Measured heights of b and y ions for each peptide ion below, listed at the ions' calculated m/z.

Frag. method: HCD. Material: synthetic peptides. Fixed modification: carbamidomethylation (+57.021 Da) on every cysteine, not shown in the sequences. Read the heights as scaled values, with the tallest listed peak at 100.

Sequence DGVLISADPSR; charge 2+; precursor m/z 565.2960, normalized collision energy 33
	(173.056 7) (b2)
	(175.119 10) (y1)
	(262.151 1) (y2)
	(272.124 100) (b3)
	(359.204 94) (y3)
	(373.196 1) (y7++)
	(385.208 29) (b4)
	(474.231 7) (y4)
	(498.292 3) (b5)
	(545.268 13) (y5)
	(585.324 1) (b6)
	(632.300 100) (y6)
	(745.384 63) (y7)
	(858.468 42) (y8)
	(955.473 1) (b10)

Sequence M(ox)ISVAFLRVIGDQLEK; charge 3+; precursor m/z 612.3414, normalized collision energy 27
	(147.113 2) (y1)
	(261.127 15) (b2)
	(276.155 1) (y2)
	(348.159 4) (b3)
	(389.239 1) (y3)
	(401.719 1) (y7++)
	(447.227 1) (b4)
	(467.763 1) (b8++)
	(517.297 4) (b9++)
	(517.298 4) (y4)
	(518.264 1) (b5)
	(529.304 2) (y9++)
	(573.839 1) (b10++)
	(585.846 4) (y10++)
	(602.350 1) (b11++)
	(632.325 1) (y5)
	(659.380 9) (y11++)
	(665.333 1) (b6)
	(689.346 3) (y6)
	(694.898 22) (y12++)
	(723.892 1) (b13++)
	(744.433 15) (y13++)
	(778.417 1) (b7)
	(780.434 1) (b14++)
	(787.949 100) (y14++)
	(802.430 1) (y7)
	(844.491 7) (y15++)
	(901.499 1) (y8)
	(1033.586 1) (b9)
	(1057.600 1) (y9)
	(1170.684 1) (y10)
	(1446.777 1) (b13)

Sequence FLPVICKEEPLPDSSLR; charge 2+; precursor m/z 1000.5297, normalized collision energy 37
	(175.119 86) (y1)
	(261.160 36) (b2)
	(375.235 34) (y3)
	(462.267 84) (y4)
	(674.347 55) (y6)
	(787.431 30) (y7)
	(870.453 27) (y15++)
	(884.484 100) (y8)
	(1013.526 30) (y9)
	(1142.569 49) (y10)
	(1270.664 45) (y11)
	(1430.694 36) (y12)
	(1543.778 36) (y13)
	(1625.824 32) (b14)

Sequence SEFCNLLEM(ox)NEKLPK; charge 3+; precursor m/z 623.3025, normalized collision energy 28
	(147.113 8) (y1)
	(217.082 80) (b2)
	(243.176 1) (y4++)
	(244.166 53) (y2)
	(357.250 8) (y3)
	(364.150 8) (b3)
	(438.236 5) (y7++)
	(485.345 5) (y4)
	(502.758 8) (y8++)
	(524.181 2) (b4)
	(559.300 19) (y9++)
	(614.387 1) (y5)
	(615.842 13) (y10++)
	(638.224 1) (b5)
	(672.863 34) (y11++)
	(728.430 4) (y6)
	(751.308 3) (b6)
	(752.879 49) (y12++)
	(826.413 100) (y13++)
	(875.466 6) (y7)
	(890.934 3) (y14++)
	(1004.508 10) (y8)
	(1117.592 7) (y9)
	(1230.676 2) (y10)
	(1344.719 2) (y11)

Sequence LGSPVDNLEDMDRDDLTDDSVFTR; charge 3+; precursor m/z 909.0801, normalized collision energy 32
	(171.113 25) (b2)
	(175.119 36) (y1)
	(258.145 18) (b3)
	(609.336 46) (y5)
	(720.342 17) (y12++)
	(724.362 27) (y6)
	(843.375 26) (y14++)
	(925.463 17) (b9)
	(965.410 40) (y16++)
	(1021.952 22) (y17++)
	(1078.974 46) (y18++)
	(1136.487 100) (y19++)
	(1186.021 38) (y20++)
	(1234.548 40) (y21++)
	(1306.574 33) (y23++)

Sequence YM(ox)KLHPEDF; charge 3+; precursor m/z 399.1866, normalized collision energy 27
	(166.086 44) (y1)
	(281.113 4) (y2)
	(311.106 11) (b2)
	(345.176 6) (b5++)
	(393.702 3) (b6++)
	(439.201 2) (b3)
	(458.223 22) (b7++)
	(515.737 100) (b8++)
	(516.745 14) (y8++)
	(552.285 6) (b4)
	(689.344 27) (b5)

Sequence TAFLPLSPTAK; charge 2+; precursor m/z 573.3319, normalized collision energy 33
	(147.113 4) (y1)
	(173.092 31) (b2)
	(218.150 2) (y2)
	(319.198 1) (y3)
	(320.160 66) (b3)
	(357.213 33) (y7++)
	(413.755 3) (y8++)
	(416.250 20) (y4)
	(433.245 4) (b4)
	(487.289 1) (y9++)
	(503.282 12) (y5)
	(616.366 5) (y6)
	(713.419 100) (y7)
	(826.503 13) (y8)
	(973.572 10) (y9)
	(1044.609 1) (y10)

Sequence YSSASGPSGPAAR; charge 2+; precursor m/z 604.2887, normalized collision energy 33
	(175.119 7) (y1)
	(246.156 4) (y2)
	(251.103 25) (b2)
	(317.193 1) (y3)
	(328.180 22) (y7++)
	(338.135 7) (b3)
	(356.690 6) (y8++)
	(400.206 9) (y9++)
	(409.172 3) (b4)
	(414.246 11) (y4)
	(435.725 3) (y10++)
	(471.267 16) (y5)
	(479.241 3) (y11++)
	(496.204 3) (b5)
	(522.757 2) (y12++)
	(558.299 10) (y6)
	(655.352 71) (y7)
	(712.374 89) (y8)
	(799.406 100) (y9)
	(870.443 29) (y10)
	(957.475 46) (y11)
	(1044.507 19) (y12)

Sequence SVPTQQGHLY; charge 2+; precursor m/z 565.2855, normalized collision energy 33
	(182.081 7) (y1)
	(187.108 15) (b2)
	(284.160 1) (b3)
	(295.165 10) (y2)
	(309.156 6) (y5++)
	(373.185 3) (y6++)
	(423.709 2) (y7++)
	(432.224 8) (y3)
	(472.235 100) (y8++)
	(489.246 11) (y4)
	(617.304 11) (y5)
	(745.363 15) (y6)
	(846.410 33) (y7)
	(943.463 54) (y8)

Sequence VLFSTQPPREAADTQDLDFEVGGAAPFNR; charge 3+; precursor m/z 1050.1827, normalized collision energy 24
	(175.119 4) (y1)
	(213.160 14) (b2)
	(289.162 4) (y2)
	(360.228 6) (b3)
	(436.230 1) (y3)
	(447.260 4) (b4)
	(533.283 88) (y4)
	(548.308 3) (b5)
	(582.793 1) (y11++)
	(604.320 37) (y5)
	(675.357 12) (y6)
	(676.366 31) (b6)
	(732.379 31) (y7)
	(757.386 3) (b14++)
	(789.400 100) (y8)
	(821.415 2) (b15++)
	(878.929 11) (b16++)
	(888.469 47) (y9)
	(935.471 6) (b17++)
	(992.984 14) (b18++)
	(997.466 1) (y19++)
	(1017.511 24) (y10)
	(1066.518 11) (b19++)
	(1131.040 13) (b20++)
	(1140.038 1) (y21++)
	(1155.616 2) (b10)
	(1164.580 18) (y11)
	(1180.574 5) (b21++)
	(1188.564 2) (y22++)
	(1209.085 3) (b22++)
	(1226.653 5) (b11)
	(1237.091 39) (y23++)
	(1237.595 56) (b23++)
	(1273.114 4) (b24++)
	(1279.607 16) (y12)
	(1297.690 33) (b12)
	(1301.120 3) (y24++)
	(1308.632 3) (b25++)
	(1392.691 5) (y13)
	(1395.160 5) (y26++)
	(1412.717 5) (b13)
	(1430.693 1) (b27++)
	(1468.694 6) (y27++)
	(1507.718 5) (y14)
	(1513.765 3) (b14)
	(1635.776 1) (y15)
	(1641.823 2) (b15)
	(1756.850 2) (b16)
	(1869.934 3) (b17)
	(1984.961 2) (b18)